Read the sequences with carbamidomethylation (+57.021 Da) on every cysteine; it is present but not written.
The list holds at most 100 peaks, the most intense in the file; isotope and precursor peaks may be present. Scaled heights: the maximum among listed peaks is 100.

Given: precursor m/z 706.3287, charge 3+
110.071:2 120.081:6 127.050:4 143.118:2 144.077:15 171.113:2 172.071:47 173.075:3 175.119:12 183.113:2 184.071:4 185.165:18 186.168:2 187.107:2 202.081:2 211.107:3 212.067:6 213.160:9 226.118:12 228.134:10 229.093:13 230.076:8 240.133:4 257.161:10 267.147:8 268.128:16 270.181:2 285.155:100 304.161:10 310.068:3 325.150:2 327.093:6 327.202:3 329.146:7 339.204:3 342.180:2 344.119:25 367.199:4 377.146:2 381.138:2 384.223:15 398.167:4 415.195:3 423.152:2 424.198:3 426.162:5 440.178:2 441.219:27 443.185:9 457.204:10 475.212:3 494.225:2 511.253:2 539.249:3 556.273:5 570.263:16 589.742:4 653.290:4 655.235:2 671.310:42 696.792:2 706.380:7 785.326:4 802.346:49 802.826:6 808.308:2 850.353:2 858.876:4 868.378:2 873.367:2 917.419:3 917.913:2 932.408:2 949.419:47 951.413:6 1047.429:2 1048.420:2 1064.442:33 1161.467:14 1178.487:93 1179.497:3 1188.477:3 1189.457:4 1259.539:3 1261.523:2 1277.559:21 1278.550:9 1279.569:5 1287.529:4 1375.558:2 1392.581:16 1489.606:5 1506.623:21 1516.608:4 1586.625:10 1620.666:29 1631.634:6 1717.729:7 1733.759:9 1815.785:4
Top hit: NGLVINNDVNDFMTEHER 0.99
Chemical formula: C88H137N27O32S; Calculated mass: 2115.9644 Da; Bonds covered: 16 of 17; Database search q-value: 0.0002; Order not fixed by the main ion series: N1-G2
What each peak is:
Imm-H	110.07
Imm-F	120.08
int. GL-CO	143.12
a2	144.08
int. GL	171.11
b2	172.07
b2 isotope	173.08
y1	175.12
int. LV-CO	185.17
int. LV-CO isotope	186.17
int. ND-CO	202.08
int. LV	213.16
int. IN	228.13
int. NN	229.09
int. ND	230.08
a3	257.16
b3-H2O	267.15
b3-NH3	268.13
int. GLV	270.18
b3	285.16
y2	304.16
int. VIN	327.20
int. NDV	329.15
int. NND	344.12
b4-NH3	367.20
int. NDF	377.15
b4	384.22
y3	441.22
int. NNDV	443.19
int. INND	457.20
y7++	475.21
y4	570.26
y9++	589.74
y5	671.31
y11++	696.79
y6-NH3	785.33
y6	802.35
y7	949.42
y8	1064.44
y9-NH3	1161.47
y9	1178.49
y9 isotope	1179.50
y10-H2O	1259.54
y10	1277.56
y11-NH3	1375.56
y11	1392.58
y12-NH3	1489.61
y12	1506.62
y13	1620.67
y14	1733.76
y15-NH3	1815.79

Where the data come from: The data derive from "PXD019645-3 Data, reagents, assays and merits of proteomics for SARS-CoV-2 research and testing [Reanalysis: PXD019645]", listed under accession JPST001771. Sample conditions: material: cells. The proteins underwent trypsin digestion. Instrument used: Orbitrap Fusion Lumos.